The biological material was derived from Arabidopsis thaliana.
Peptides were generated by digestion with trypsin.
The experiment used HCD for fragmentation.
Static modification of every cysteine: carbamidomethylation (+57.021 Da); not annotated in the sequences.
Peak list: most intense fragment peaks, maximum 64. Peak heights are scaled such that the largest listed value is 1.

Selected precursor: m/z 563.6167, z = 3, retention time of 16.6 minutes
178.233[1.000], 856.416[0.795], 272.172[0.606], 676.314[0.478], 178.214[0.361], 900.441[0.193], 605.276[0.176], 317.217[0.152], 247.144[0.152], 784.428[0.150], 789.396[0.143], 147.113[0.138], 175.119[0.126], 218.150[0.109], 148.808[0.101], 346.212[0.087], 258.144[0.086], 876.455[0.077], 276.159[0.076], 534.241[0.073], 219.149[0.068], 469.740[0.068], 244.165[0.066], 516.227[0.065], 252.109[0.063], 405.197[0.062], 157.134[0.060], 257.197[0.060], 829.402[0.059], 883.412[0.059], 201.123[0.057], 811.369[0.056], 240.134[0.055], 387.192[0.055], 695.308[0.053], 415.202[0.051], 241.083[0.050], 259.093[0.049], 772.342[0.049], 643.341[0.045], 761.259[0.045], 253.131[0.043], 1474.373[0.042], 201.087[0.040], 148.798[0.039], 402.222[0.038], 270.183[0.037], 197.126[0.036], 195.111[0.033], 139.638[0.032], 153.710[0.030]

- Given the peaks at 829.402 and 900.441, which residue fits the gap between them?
  It works out to 71.039, which fits alanine (A) (residue mass 71.037).

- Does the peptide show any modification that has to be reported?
  The answer is no.

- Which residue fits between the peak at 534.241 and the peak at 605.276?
  The two peaks differ by 71.035; this matches alanine (A), residue mass 71.037.

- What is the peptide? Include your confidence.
  KKQEEDAAIAAEEEK (0.99)

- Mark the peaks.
  147.113 [y1]; 276.159 [y2]; 405.197 [y3]; 534.241 [y4]; 605.276 [y5]; 676.314 [y6]; 789.396 [y7]; 257.197 [b2]; 643.341 [b5]; 829.402 [b7]; 415.202 [b7(2+)]; 900.441 [b8]; 258.144 [y2-18]; 387.192 [y3-18]; 516.227 [y4-18]; 883.412 [b8-17]